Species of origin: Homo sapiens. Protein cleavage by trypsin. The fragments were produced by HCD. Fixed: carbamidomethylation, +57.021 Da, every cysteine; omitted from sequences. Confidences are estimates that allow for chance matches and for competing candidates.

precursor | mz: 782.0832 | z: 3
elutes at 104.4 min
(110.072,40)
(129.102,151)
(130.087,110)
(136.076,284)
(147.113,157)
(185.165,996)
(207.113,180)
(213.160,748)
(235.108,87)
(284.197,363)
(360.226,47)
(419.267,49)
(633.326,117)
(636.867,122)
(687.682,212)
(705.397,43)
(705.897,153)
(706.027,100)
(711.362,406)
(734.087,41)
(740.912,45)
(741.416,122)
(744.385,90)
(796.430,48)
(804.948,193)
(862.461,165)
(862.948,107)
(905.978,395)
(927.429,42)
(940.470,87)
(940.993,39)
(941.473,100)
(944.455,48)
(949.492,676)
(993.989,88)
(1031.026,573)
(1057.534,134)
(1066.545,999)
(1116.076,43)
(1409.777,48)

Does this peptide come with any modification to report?
No modification to report.

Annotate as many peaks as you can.
y1 (147.113), y4 (360.226), y13^2+ (636.867), y14 (1409.777), y14^2+ (705.397), y15^2+ (740.912), y16^2+ (804.948), y17^2+ (862.461), y18^2+ (905.978), y19^2+ (949.492), y20^2+ (1031.026), y20^3+ (687.682), y21^2+ (1066.545), y21^3+ (711.362), y22^2+ (1116.076), y22^3+ (744.385), b2 (213.160), b3 (284.197), y1-H2O (129.102), y1-NH3 (130.087), y16-NH3^2+ (796.430), y21-H2O^2+ (1057.534), a2 (185.165), int(AY-CO) (207.113), int(AY) (235.108), H immonium (110.072), Y immonium (136.076)

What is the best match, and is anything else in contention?
LVAYSSDQAHSSVERAGLIGGVK [99%]